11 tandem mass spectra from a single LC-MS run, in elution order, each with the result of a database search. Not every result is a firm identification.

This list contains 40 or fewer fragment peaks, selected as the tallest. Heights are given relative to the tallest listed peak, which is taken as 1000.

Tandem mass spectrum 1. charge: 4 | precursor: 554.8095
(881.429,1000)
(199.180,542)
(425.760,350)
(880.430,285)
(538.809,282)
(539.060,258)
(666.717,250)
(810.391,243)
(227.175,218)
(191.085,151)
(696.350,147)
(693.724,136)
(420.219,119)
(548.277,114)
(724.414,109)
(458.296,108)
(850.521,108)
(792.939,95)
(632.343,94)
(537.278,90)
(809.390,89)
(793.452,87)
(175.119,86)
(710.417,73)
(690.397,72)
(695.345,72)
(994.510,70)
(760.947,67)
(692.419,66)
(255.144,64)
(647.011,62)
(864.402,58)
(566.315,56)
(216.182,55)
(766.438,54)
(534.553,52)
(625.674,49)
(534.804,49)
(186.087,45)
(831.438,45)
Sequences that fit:
1. M[Oxidation]APRPTQLLRPAVHC[Propionamide]PTIK - 0.30
2. another sequence or form - 0.70
Labelled peaks:
- y4+, 458.296
- y5+, 632.343
- y17+++, 666.717
- y18+++, 690.397
- b13++, 724.414
- b14++, 792.939
- a2+, 191.085
- precursor-CH4SO++++, 538.809
- precursor-CH4SO++++ 13C, 539.060

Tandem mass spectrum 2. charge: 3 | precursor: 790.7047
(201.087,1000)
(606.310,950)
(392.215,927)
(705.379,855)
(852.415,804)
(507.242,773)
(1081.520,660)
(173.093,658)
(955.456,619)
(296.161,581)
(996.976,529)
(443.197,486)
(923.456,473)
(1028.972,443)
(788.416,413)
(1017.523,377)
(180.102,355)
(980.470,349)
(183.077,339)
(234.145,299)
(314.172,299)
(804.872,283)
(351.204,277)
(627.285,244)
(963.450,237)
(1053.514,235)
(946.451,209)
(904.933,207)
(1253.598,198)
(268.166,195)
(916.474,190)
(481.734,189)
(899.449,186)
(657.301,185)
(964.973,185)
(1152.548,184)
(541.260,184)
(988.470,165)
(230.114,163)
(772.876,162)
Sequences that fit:
1. EALMTTVHAM[Dioxidation]TATQM[Oxidation]VVDGTSK - 0.75
2. EALM[Dioxidation]TTVHAMTATQM[Oxidation]VVDGTSK - 0.10
3. another sequence or form - 0.15
These differ only in where the modification sits.
Labelled peaks (first sequence):
- y2+, 234.145
- y4+, 392.215
- y5+, 507.242
- y6+, 606.310
- y7+, 705.379
- y8+, 852.415
- y9+, 980.470
- y10+, 1081.520
- y10++, 541.260
- y11+, 1152.548
- y12+, 1253.598
- y18++, 963.450
- y19++, 1028.972
- b2+, 201.087
- b3+, 314.172
- y8-CH4SO+, 788.416
- y9-CH4SO+, 916.474
- y9-H2O++, 481.734
- y10-CH4SO+, 1017.523
- y19-CH4SO++, 996.976
- b2-H2O+, 183.077
- b3-H2O+, 296.161
- a2+, 173.093
- internal TQ, 230.114

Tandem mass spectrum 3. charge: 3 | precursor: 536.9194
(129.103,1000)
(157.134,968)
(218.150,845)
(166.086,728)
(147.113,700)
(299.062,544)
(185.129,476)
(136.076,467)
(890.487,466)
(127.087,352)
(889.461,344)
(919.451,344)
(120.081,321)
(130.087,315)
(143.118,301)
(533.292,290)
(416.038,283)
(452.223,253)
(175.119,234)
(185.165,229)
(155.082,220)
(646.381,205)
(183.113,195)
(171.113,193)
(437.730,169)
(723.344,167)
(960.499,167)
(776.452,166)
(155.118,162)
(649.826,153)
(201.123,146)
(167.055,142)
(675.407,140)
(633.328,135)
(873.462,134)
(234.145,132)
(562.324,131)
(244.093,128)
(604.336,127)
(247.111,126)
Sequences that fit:
1. VM[Oxidation]DLMVHM[Dioxidation]ATVDAK - 0.25
2. VM[Oxidation]DLM[Dioxidation]VHMATVDAK - 0.10
3. another sequence or form - 0.65
These differ only in where the modification sits.
Labelled peaks (first sequence):
- y1+, 147.113
- y2+, 218.150
- y5+, 533.292
- y6+, 604.336
- b2+, 247.111
- y1-H2O+, 129.103
- y1-NH3+, 130.087
- y2-NH3+, 201.123
- b2-CH4SO+, 183.113

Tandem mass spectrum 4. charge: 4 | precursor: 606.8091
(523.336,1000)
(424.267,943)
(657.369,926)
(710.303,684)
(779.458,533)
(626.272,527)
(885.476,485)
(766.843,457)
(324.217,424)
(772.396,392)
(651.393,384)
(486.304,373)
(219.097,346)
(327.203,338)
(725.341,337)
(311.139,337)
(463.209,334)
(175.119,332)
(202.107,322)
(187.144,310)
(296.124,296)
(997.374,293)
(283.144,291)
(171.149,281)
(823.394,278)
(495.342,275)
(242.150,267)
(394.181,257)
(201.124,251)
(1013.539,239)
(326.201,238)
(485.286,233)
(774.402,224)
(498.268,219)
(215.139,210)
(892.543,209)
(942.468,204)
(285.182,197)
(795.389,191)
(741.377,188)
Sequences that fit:
1. RVPAVQQLIC[Carbamidomethyl]DDSGPAGC[Propionamide]PNKK - 0.35
2. another sequence or form - 0.65
Labelled peaks:
- y4+, 486.304
- y8+, 885.476
- y9+, 942.468
- y13++, 710.303
- y14++, 766.843
- y15++, 823.394
- b4+, 424.267
- b5+, 523.336
- b6+, 651.393
- b6++, 326.201
- b7+, 779.458
- b8+, 892.543
- a5+, 495.342

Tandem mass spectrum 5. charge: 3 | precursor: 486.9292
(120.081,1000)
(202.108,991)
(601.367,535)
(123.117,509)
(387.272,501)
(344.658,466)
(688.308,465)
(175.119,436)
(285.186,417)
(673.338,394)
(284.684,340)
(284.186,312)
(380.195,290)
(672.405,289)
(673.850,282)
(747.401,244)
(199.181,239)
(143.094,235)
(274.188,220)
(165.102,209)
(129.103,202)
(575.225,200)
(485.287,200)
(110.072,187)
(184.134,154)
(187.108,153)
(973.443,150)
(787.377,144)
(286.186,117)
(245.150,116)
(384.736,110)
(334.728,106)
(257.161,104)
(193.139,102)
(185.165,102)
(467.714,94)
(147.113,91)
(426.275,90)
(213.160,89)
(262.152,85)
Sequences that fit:
1. IC[Propionamide]REDVADVLVR - 0.70
2. another sequence or form - 0.30
Labelled peaks:
- y1+, 175.119
- y2+, 274.188
- y3+, 387.272
- y5+, 601.367
- y6+, 672.405
- b5+, 688.308
- b5++, 344.658
- b6+, 787.377
- b8+, 973.443
- y2-NH3+, 257.161
- internal C[Propionamide]RED, 575.225

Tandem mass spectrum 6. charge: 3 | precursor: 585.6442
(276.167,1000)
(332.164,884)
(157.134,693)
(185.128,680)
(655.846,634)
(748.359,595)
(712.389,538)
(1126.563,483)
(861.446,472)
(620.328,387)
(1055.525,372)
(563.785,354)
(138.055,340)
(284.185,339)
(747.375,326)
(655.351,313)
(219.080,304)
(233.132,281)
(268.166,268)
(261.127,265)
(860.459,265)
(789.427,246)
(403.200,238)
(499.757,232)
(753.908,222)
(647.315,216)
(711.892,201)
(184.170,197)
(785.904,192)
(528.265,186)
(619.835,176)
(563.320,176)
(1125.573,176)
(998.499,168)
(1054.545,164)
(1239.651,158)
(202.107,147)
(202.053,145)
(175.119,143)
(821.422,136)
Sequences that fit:
1. IAM[Oxidation]LAIAGHLTQQN[Deamidated]TR - 0.85
2. IAM[Oxidation]LAIAGHLTQ[Deamidated]QNTR - 0.05
3. IAM[Oxidation]LAIAGHLTQQ[Deamidated]NTR - 0.05
These differ only in where the modification sits.
Elemental formula: C74H127N23O24S
Monoisotopic mass: 1753.9145 Da
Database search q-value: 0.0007
Labelled peaks (first sequence):
- y1+, 175.119
- y2+, 276.167
- y5+, 647.315
- y6+, 748.359
- y7+, 861.446
- y8+, 998.499
- y8++, 499.757
- y9+, 1055.525
- y9++, 528.265
- y10+, 1126.563
- y10++, 563.785
- y11+, 1239.651
- y11++, 620.328
- y12++, 655.846
- y13++, 712.389
- y14++, 785.904
- y15++, 821.422
- b2+, 185.128
- b3+, 332.164
- y14-CH4SO++, 753.908
- y15-CH4SO++, 789.427
- b3-CH4SO+, 268.166
- a2+, 157.134
- internal AM[Oxidation], 219.080
- internal M[Oxidation]L-CO, 233.132
- internal M[Oxidation]L, 261.127
- internal AM[Oxidation]LA, 403.200

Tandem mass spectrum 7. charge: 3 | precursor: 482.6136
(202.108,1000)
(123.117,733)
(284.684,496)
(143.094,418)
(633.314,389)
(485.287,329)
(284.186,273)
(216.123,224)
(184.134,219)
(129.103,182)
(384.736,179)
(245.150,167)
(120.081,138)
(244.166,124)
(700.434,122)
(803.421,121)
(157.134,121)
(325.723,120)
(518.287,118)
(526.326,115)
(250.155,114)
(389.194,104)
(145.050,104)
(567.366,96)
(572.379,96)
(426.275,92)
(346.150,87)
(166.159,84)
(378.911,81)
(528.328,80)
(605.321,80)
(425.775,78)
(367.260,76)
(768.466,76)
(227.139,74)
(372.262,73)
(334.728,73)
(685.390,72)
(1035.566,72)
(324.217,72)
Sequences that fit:
1. [Formyl]-FGRPFLGATVKPK - 0.65
2. another sequence or form - 0.35
Labelled peaks:
- y2+, 244.166
- y3+, 372.262
- y5+, 572.379
- y7+, 700.434
- b3+, 389.194
- b5+, 633.314
- b7+, 803.421
- y1-H2O+, 129.103
- y2-NH3+, 227.139
- a5+, 605.321
- imm(F), 120.081

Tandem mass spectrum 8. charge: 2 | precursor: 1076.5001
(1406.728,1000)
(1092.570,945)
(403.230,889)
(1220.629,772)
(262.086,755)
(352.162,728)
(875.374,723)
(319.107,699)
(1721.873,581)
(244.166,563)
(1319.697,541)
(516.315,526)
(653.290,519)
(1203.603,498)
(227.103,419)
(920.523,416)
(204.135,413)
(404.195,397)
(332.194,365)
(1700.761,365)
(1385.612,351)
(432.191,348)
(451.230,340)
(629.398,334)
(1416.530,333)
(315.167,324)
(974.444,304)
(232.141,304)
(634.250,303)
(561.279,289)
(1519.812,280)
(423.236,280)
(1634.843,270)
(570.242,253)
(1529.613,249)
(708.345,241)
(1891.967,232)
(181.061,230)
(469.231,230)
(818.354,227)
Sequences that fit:
1. AKN[Deamidated]GEGESDGGGIASLFGGWGGK - 0.55
2. another sequence or form - 0.45
Labelled peaks:
- y2+, 204.135
- y6+, 561.279
- y7+, 708.345
- b3+, 315.167

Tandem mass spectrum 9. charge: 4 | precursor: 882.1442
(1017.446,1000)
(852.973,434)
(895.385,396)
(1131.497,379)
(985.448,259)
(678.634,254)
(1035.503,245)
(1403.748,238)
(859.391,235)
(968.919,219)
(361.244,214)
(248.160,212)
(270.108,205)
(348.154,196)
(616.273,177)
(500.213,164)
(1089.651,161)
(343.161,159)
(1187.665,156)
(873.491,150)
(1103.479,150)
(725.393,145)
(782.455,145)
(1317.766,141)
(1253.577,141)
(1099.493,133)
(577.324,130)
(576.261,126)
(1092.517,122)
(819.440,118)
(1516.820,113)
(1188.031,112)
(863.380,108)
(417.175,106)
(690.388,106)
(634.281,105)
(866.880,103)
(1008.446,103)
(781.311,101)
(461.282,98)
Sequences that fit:
1. NVEGSFPGDFTLGGNPFGSSW[Trp->Kynurenin]DAM[Oxidation]SEETQASKR - 0.35
2. another sequence or form - 0.65
Labelled peaks:
- y4+, 461.282
- y6+, 690.388
- y9+, 1035.503
- y11+, 1253.577
- y15++, 866.880
- y16++, 895.385
- y17++, 968.919
- y18++, 1017.446
- y18+++, 678.634
- y21++, 1131.497
- y22++, 1188.031
- b3+, 343.161
- b6+, 634.281
- y16-CH4SO++, 863.380
- y18-CH4SO++, 985.448
- y18-H2O++, 1008.446
- y21-CH4SO++, 1099.493
- b6-H2O+, 616.273
- internal PGD, 270.108
- internal FPGD, 417.175

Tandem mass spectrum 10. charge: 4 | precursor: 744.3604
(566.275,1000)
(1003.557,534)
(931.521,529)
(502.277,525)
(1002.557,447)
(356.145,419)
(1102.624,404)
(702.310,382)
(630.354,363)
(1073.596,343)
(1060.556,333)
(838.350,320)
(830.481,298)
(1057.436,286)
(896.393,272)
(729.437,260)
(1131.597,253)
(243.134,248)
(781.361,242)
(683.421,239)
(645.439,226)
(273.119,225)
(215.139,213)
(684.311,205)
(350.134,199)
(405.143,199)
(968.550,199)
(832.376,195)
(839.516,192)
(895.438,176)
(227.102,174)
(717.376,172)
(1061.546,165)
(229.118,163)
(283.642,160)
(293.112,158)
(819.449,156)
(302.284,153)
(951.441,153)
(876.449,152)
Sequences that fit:
1. VVYEGLTGGLDFLKDDENIN[Deamidated]SQPFM[Oxidation]R - 0.50
2. another sequence or form - 0.50
Labelled peaks:
- y4+, 566.275
- y4++, 283.642
- y6+, 781.361
- y7+, 896.393
- b9+, 876.449
- y4-CH4SO+, 502.277

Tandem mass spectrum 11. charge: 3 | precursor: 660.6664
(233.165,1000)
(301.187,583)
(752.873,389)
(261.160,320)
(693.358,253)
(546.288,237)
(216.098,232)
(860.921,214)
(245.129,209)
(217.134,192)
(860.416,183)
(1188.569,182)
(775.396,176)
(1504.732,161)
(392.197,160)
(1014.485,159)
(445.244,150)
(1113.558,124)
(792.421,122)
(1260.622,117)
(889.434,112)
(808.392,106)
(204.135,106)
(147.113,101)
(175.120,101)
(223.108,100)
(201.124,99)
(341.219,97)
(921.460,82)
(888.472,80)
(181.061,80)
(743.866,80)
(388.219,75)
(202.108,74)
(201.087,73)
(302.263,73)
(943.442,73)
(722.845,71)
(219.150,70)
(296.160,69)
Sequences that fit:
1. FLSQPFFVAEVFTGSPGK with a sodium ion in place of a proton (+21.982 Da) (unlocalised) - 0.90
Labelled peaks:
- y1+, 147.113
- y2+, 204.135
- y3+, 301.187
- y4+, 388.219
- y5+, 445.244
- y6+, 546.288
- y7+, 693.358
- y8+, 792.421
- y9+, 943.442
- y10+, 1014.485
- y11+, 1113.558
- y12+, 1260.622
- y14+, 1504.732
- y14++, 752.873
- y16++, 860.416
- b2+, 261.160
- b10+, 1188.569
- y8-NH3+, 775.396
- y14-H2O++, 743.866
- y15-NH3++, 808.392
- a2+, 233.165
- internal LS, 201.124
- internal SQ, 216.098
- internal PF-CO, 217.134
- internal PF, 245.129
- internal PFF, 392.197
- y16++ 13C, 860.921

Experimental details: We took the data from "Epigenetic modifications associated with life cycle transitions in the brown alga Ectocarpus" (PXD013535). Sample from Ectocarpus siliculosus. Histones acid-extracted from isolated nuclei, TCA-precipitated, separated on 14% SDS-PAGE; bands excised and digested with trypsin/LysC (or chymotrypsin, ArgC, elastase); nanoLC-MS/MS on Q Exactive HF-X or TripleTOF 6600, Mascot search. The sample: strain: Ec32; material: histones from isolated nuclei; extract: acid-extracted histones, SDS-PAGE gel band, protease digest. enzyme=trypsin. Fragmentation was carried out by HCD, with Q Exactive HF-X as the instrument.